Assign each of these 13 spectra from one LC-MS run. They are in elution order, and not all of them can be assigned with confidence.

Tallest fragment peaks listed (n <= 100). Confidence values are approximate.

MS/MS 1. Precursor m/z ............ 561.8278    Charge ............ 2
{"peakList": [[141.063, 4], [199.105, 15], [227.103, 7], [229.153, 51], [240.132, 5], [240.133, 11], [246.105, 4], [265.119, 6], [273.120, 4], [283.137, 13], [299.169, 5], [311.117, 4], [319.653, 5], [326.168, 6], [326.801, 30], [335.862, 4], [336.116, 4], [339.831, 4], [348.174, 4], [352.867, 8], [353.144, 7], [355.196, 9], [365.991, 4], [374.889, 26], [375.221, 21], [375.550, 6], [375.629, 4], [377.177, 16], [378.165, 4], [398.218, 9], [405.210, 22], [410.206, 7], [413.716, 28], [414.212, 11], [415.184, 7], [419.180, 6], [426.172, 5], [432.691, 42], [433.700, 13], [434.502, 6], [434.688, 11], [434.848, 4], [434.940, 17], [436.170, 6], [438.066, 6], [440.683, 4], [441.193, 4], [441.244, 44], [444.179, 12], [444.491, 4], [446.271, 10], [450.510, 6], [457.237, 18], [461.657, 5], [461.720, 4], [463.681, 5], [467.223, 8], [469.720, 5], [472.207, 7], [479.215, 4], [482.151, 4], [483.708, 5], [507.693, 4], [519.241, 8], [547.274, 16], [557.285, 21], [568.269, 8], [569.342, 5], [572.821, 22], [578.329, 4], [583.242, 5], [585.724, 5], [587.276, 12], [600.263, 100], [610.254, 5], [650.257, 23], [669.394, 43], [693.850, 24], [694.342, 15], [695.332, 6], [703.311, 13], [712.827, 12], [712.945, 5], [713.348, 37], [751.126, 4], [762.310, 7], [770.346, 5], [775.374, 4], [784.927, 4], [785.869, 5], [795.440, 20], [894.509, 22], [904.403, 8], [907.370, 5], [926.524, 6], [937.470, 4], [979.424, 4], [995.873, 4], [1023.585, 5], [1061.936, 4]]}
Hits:
1. VPEKPTNKPL, probability 0.25
Fragment assignments: 229.153 [y2], 326.168 [b3], 669.394 [y6], 894.509 [b8], 926.524 [y8], 1023.585 [y9]

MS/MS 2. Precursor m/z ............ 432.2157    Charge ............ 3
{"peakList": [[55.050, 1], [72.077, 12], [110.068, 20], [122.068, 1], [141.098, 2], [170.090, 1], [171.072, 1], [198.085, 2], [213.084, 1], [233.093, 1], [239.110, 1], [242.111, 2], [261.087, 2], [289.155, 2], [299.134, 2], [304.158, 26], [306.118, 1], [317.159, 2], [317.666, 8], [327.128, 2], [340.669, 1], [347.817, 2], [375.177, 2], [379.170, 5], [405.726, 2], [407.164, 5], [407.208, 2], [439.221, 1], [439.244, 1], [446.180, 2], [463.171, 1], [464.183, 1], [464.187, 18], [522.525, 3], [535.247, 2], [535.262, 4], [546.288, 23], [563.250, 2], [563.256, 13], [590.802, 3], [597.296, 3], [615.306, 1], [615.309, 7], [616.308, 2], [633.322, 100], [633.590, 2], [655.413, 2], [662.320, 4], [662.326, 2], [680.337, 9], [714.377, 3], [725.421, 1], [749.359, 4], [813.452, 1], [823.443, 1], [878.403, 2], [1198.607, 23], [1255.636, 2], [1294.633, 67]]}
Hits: unassigned

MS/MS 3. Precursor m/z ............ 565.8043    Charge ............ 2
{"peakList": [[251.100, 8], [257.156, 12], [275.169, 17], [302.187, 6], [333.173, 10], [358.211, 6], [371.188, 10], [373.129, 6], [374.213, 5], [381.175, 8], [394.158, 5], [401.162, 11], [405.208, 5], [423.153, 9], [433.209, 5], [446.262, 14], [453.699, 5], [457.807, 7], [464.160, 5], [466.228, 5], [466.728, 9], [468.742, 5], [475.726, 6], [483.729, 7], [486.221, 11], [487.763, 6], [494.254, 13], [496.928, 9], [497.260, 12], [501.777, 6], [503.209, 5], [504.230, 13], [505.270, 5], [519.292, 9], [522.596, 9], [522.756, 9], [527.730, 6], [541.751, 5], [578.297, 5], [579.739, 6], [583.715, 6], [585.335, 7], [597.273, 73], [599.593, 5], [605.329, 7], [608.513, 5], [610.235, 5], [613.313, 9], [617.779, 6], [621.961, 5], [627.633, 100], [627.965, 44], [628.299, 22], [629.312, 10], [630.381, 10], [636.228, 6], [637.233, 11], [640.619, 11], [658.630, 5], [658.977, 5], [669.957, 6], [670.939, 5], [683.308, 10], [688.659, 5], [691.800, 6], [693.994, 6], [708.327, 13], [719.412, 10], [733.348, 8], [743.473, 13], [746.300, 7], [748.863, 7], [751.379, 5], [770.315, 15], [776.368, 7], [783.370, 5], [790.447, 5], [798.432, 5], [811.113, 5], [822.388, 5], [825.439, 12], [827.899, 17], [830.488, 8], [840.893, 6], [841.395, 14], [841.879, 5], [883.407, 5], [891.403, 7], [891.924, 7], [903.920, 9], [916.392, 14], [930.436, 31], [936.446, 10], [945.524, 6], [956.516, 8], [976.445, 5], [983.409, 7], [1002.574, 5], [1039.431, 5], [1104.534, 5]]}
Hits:
1. AGGN[+0.9840]SLAIIADK, probability 0.85
Theoretical neutral mass: 1129.5979 Da
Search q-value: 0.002
Order taken from the database: A1-G2, A7-I8, A10-K12
Fragment assignments: 333.173 [y3], 446.262 [y4], 501.777 [y10 2+], 630.381 [y6], 743.473 [y7], 798.432 [b9], 830.488 [y8], 945.524 [y9]

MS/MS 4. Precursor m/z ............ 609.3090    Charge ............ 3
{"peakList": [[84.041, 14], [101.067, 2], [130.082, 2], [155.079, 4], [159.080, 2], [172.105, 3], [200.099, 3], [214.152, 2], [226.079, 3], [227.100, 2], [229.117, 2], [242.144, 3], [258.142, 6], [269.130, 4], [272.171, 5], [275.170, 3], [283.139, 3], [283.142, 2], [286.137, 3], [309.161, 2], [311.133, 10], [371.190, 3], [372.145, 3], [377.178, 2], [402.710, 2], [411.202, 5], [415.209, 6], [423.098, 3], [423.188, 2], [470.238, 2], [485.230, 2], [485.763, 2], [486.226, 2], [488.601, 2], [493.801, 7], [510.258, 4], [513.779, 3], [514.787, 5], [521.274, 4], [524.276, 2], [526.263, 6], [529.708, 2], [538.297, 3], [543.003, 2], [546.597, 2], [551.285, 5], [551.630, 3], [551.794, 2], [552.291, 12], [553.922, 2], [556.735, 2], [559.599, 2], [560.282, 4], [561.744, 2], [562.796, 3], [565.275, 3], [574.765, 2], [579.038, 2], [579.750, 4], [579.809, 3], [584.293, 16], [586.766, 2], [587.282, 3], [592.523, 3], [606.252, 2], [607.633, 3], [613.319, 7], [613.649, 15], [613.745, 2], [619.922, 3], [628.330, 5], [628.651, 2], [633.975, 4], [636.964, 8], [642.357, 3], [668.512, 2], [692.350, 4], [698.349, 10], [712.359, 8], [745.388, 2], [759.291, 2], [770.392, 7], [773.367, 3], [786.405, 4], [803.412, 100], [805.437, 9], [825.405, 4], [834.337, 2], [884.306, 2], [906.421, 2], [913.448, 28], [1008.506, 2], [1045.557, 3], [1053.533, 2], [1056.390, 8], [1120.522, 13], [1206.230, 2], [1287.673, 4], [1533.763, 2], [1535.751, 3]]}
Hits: no peptide assigned

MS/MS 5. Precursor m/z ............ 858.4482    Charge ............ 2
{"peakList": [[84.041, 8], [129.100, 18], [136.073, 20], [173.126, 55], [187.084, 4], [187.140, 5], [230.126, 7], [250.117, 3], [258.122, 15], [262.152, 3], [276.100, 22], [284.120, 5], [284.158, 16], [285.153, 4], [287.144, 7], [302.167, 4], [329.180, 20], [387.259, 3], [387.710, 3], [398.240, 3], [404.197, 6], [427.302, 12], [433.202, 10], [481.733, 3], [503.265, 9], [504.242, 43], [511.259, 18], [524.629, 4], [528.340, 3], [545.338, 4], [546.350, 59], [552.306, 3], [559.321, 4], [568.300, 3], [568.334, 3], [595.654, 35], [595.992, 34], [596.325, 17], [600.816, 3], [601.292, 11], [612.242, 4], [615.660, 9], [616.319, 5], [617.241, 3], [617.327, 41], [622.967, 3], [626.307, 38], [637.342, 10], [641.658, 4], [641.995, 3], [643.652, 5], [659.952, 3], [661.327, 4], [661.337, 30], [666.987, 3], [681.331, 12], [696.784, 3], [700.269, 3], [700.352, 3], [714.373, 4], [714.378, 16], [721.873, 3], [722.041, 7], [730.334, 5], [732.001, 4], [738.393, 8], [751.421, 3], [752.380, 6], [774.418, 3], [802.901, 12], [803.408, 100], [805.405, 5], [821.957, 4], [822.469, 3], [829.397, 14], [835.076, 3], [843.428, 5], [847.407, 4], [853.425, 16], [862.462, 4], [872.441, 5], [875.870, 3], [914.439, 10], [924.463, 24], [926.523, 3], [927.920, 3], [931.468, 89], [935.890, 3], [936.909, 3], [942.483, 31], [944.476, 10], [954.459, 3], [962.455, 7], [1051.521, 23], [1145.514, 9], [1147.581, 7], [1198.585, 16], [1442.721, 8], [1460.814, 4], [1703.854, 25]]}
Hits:
1. VLDEKDEIISAVKPC[+57.0215], probability 0.55
Fragment assignments: 276.100 [y2], 387.710 [y7 2+], 404.197 [y3], 503.265 [y4], 568.300 [b5-NH3], 661.337 [y6], 700.352 [b6], 752.380 [y13 2+], 774.418 [y7], 829.397 [b7], 924.463 [b8-H2O], 942.483 [b8]

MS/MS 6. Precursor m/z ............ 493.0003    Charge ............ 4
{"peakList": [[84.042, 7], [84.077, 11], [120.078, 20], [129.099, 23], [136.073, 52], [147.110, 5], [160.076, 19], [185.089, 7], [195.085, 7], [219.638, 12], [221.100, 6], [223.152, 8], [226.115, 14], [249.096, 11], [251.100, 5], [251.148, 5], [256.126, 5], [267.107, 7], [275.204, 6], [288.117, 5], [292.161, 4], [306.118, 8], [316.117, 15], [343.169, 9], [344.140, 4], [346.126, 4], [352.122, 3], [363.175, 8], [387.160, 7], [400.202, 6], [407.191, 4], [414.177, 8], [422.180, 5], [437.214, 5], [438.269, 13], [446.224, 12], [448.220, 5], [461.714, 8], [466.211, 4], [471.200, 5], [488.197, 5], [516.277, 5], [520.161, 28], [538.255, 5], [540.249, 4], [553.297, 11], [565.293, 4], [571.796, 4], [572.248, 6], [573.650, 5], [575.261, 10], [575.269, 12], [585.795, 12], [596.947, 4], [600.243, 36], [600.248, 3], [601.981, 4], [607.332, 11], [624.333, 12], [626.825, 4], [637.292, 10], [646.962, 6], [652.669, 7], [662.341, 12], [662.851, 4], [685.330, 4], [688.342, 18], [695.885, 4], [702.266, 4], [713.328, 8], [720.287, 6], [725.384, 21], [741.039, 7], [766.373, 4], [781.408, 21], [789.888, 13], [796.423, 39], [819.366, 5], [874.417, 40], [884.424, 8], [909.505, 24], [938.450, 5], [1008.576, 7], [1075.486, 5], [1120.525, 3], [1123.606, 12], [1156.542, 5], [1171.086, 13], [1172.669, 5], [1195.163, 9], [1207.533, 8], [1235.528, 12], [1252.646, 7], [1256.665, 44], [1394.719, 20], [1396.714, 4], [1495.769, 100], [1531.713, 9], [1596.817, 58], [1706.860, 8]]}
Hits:
1. FEHGEIPQHIIDDYKK, probability 0.99
Theoretical neutral mass: 1967.9741 Da
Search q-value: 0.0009
Order taken from the database: F1-H3, P7-Q8, I11-D12
Fragment assignments: 136.073 [immonium Y], 219.638 [y3 2+], 275.204 [y2], 363.175 [int PQH], 407.191 [int DYK], 414.177 [b3], 437.214 [int HGEI], 438.269 [y3], 471.200 [b4], 516.277 [y8 2+], 538.255 [b9 2+], 553.297 [y4], 571.796 [y9-NH3 2+], 572.248 [a5], 585.795 [b10-H2O 2+], 600.243 [b5], 685.330 [a6], 713.328 [b6], 766.373 [b13 2+], 781.408 [y6], 938.450 [b8], 1075.486 [b9], 1256.665 [y10], 1531.713 [b13]

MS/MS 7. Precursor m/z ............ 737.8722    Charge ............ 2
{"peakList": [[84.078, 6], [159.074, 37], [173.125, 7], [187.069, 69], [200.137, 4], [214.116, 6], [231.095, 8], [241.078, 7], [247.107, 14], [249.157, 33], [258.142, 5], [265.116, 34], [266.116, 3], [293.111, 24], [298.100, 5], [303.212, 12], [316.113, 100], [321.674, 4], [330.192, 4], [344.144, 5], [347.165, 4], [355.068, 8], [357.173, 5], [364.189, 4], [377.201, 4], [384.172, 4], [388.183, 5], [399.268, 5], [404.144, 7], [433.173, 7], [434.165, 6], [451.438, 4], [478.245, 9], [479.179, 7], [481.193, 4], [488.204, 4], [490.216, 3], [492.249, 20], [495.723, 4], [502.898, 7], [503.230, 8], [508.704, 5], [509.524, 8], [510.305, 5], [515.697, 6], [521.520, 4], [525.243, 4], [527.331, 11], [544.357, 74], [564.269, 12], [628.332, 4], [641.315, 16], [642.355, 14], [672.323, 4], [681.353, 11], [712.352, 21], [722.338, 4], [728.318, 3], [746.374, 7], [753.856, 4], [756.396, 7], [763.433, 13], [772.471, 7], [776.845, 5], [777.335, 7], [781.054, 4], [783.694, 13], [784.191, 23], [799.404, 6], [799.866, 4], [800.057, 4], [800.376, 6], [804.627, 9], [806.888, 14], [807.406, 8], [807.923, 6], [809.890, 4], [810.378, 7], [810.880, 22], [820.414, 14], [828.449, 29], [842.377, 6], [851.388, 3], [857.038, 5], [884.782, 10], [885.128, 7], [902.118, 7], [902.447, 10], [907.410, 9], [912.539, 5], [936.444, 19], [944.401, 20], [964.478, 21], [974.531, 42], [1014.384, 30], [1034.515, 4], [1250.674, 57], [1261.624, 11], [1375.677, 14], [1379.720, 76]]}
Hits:
1. VNLAETLAYTTEK with a sodium ion in place of a proton (+21.982 Da); the site is not settled, probability 0.35
Fragment assignments: 214.116 [b2], 258.142 [y2-H2O], 377.201 [y3], 478.245 [y4], 641.315 [y5], 712.352 [y6], 746.374 [b7-NH3], 1261.624 [y11], 1375.677 [y12]

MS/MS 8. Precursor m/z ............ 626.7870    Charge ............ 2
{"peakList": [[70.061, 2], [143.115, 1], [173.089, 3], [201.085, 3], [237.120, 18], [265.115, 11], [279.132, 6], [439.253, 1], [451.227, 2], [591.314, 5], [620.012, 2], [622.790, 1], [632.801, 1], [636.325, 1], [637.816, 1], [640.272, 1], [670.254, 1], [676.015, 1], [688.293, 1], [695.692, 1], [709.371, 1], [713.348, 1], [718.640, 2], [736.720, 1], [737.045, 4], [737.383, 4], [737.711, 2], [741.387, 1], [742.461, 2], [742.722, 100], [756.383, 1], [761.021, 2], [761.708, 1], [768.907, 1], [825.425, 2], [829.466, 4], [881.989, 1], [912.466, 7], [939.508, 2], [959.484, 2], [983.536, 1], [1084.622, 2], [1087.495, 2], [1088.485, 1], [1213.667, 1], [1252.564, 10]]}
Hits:
1. AEMIGHYVGEF, probability 0.40
Fragment assignments: 173.089 [a2], 201.085 [b2], 451.227 [y4], 1087.495 [b10], 1252.564 [precursor]

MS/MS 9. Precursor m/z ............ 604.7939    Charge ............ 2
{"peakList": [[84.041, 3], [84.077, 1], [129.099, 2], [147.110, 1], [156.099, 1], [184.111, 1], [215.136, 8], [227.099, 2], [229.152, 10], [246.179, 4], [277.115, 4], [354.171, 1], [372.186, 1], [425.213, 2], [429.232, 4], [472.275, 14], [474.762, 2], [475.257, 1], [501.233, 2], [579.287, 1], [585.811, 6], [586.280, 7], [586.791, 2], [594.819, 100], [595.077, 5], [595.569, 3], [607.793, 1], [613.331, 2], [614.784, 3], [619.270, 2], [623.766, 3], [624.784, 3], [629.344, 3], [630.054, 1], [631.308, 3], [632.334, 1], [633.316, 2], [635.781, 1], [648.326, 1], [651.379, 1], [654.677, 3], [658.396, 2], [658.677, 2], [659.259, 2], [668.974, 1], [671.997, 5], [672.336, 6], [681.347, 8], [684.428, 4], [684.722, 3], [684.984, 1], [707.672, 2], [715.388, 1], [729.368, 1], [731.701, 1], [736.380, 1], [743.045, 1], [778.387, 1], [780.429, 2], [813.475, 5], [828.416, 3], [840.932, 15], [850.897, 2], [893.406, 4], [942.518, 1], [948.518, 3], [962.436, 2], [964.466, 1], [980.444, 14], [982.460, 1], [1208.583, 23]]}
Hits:
1. KMEEIFDSPL, probability 0.50
Fragment assignments: 229.152 [y2], 631.308 [b5], 778.387 [b6], 893.406 [b7], 962.436 [b8-H2O], 980.444 [b8], 1208.583 [precursor]

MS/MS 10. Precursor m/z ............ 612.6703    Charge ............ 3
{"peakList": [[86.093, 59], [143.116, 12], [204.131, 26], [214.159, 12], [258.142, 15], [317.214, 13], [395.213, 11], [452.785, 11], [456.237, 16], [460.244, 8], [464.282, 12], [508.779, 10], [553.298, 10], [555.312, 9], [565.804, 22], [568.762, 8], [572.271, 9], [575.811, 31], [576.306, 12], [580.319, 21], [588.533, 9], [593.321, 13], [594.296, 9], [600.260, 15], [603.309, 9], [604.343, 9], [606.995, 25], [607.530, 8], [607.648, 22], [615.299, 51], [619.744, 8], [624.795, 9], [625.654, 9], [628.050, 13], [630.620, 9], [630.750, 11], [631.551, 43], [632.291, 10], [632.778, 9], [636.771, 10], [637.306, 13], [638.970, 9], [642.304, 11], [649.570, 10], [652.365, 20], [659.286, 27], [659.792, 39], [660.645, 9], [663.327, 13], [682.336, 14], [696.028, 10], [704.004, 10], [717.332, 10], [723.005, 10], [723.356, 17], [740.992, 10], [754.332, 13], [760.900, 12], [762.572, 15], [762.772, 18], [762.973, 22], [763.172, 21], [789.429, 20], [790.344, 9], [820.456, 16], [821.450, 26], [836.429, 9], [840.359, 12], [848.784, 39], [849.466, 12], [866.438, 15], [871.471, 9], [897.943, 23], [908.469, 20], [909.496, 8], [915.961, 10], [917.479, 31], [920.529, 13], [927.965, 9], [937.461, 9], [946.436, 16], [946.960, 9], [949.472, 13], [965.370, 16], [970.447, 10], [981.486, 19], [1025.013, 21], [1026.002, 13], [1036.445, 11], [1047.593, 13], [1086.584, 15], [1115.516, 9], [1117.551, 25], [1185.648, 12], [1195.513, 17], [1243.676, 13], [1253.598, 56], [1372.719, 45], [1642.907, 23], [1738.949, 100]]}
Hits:
1. PPSTGIVHQVNLEFLGK, probability 0.99
Theoretical neutral mass: 1834.9941 Da
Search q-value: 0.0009
Order taken from the database: S3-I6, G16-K17
Fragment assignments: 204.131 [y2], 317.214 [y3], 395.213 [b8 2+], 464.282 [y4], 508.779 [b10 2+], 553.298 [b6], 555.312 [int PSTGIV], 565.804 [b11 2+], 576.306 [y5-NH3], 580.319 [y16 3+], 593.321 [y5], 606.995 [precursor-NH3 3+], 652.365 [b7], 789.429 [b8], 820.456 [y7], 821.450 [y15 2+], 917.479 [b9], 1047.593 [y9], 1243.676 [b12], 1372.719 [b13], 1738.949 [y16]

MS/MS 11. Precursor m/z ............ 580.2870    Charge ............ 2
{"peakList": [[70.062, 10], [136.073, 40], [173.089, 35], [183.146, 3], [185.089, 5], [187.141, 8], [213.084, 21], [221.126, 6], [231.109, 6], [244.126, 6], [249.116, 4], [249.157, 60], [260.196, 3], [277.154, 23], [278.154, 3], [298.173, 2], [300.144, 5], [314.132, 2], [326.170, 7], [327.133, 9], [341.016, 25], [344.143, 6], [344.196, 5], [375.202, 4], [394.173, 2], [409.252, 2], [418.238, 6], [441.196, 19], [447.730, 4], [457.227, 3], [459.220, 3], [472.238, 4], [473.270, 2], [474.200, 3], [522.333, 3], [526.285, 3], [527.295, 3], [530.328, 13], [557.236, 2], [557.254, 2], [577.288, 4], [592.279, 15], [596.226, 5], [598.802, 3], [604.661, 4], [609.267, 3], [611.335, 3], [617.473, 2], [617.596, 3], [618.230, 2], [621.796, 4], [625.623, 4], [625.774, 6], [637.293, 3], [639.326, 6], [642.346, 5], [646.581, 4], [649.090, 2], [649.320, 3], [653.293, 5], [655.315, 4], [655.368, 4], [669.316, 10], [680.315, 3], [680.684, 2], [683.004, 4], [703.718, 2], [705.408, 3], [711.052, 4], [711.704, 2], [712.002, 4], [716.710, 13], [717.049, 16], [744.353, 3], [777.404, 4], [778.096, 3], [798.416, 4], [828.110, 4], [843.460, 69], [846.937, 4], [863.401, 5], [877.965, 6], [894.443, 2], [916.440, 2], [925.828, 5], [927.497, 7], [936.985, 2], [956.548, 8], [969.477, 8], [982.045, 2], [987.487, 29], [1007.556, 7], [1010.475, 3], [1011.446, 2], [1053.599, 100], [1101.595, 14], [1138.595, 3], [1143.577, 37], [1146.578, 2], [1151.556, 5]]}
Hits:
1. YYFTIIDAPG, probability 0.50
Fragment assignments: 136.073 [immonium Y], 173.089 [y2], 244.126 [y3], 327.133 [b2], 472.238 [y5], 474.200 [b3], 557.236 [b4-H2O], 916.440 [b7], 969.477 [b8-H2O], 987.487 [b8]

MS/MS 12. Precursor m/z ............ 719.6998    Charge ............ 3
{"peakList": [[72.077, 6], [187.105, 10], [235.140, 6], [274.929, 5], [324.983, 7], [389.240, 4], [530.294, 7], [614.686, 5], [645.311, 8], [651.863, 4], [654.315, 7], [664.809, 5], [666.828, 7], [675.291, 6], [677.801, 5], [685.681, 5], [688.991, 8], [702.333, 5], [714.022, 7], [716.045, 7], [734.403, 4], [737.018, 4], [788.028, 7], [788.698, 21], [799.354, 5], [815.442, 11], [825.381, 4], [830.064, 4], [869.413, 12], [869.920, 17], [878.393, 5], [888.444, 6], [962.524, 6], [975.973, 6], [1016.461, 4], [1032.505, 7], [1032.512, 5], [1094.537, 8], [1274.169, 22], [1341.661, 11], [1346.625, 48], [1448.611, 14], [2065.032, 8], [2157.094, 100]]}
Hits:
1. IHPPN[+0.9840]GVVFTEDAINYLEK, probability 0.65
Fragment assignments: 389.240 [y3], 645.311 [b12-H2O 2+], 654.315 [b12 2+], 714.022 [precursor-NH3 3+], 815.442 [b8], 1094.537 [y9], 2157.094 [precursor]

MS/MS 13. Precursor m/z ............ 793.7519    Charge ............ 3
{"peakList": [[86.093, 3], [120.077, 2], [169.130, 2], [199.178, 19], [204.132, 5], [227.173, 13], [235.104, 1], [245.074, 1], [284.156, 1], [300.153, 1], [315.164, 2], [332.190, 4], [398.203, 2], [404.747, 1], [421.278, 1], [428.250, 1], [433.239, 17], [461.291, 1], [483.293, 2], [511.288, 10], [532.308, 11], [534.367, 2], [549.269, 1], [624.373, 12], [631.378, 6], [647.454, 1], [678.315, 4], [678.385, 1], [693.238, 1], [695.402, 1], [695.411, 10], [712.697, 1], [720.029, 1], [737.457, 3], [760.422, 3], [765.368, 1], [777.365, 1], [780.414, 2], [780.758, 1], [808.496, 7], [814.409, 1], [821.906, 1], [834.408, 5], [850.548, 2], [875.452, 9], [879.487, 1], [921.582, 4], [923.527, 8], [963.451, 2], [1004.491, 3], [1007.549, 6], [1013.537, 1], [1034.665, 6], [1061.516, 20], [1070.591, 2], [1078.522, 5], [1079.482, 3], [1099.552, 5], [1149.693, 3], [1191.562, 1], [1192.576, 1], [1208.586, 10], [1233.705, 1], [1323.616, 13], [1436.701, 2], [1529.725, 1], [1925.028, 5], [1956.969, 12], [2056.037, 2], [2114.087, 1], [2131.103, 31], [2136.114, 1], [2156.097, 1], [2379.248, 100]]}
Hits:
1. LIPVSNLIAIDFGEDEVVTQGK with a sodium ion in place of a proton (+21.982 Da); the site is not settled, probability 0.90
Fragment assignments: 199.178 [a2], 204.132 [y2], 227.173 [b2], 315.164 [y3-NH3], 332.190 [y3], 398.203 [int PVSN], 428.250 [int SNLI], 433.239 [y4], 511.288 [int PVSNL], 532.308 [y5], 624.373 [b6], 631.378 [y6], 737.457 [b7], 760.422 [y7], 765.368 [y14 2+], 821.906 [y15 2+], 850.548 [b8], 875.452 [y8], 921.582 [b9], 1004.491 [y9], 1034.665 [b10], 1061.516 [y10], 1191.562 [y11-NH3], 1208.586 [y11], 1529.725 [y14], 1956.969 [y18], 2056.037 [y19], 2379.248 [precursor]

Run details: In terms of species, the sample is from Cuniculiplasma divulgatum. The study asks how the acidophilic archaeon Cuniculiplasma divulgatum responds to a short cold shock. Triplicate exponential cultures grown at 37 °C were split; one half was placed at 0 °C for 3 h while the other half stayed at 37 °C, and intracellular proteomes were compared by label-free quantification. The sample: strain: S5 (JCM 30642T); material: cells; medium: modified DSMZ medium 88. Enzyme used for proteolysis: trypsin.